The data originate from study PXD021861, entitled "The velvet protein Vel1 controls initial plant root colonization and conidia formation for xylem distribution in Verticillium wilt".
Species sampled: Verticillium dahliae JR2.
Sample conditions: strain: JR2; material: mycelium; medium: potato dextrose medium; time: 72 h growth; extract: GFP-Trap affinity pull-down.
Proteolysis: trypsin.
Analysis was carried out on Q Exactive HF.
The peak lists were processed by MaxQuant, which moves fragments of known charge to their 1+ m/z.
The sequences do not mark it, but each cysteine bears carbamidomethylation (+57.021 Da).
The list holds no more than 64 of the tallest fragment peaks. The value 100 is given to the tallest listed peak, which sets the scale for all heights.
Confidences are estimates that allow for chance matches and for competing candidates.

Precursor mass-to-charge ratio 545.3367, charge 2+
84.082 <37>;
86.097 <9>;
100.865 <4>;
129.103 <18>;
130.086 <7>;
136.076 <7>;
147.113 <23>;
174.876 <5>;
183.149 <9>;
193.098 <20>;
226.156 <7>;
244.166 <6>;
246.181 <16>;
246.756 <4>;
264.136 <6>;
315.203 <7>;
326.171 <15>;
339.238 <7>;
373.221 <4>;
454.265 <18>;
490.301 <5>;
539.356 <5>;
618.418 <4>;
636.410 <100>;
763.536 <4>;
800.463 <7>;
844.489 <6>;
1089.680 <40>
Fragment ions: y(1) (147.113) | y(2) (246.181) | y(5) (539.356) | y(6) (636.410) | b(2) (226.156) | b(3) (339.238) | b(4) (454.265) | b(7) 2+ (373.221) | b(8) (844.489) | y(1)-H2O (129.103) | y(1)-NH3 (130.086) | int. PLD (326.171) | int. PPPVV (490.301) | K-NH3 immonium (84.082) | L/I immonium (86.097)
Proposed peptides:
- KPLDPPPVVK (0.99)
Formula: C52H88N12O13 | Monoisotopic mass: 1088.6594 Da | Precursor mass error: -0.5 ppm | Explained intensity: 69% | Bonds covered: 7 of 9 | Protein match: Velvet domain-containing protein (VDGE_30472, A0A444RU40) | Taxon: Verticillium dahliae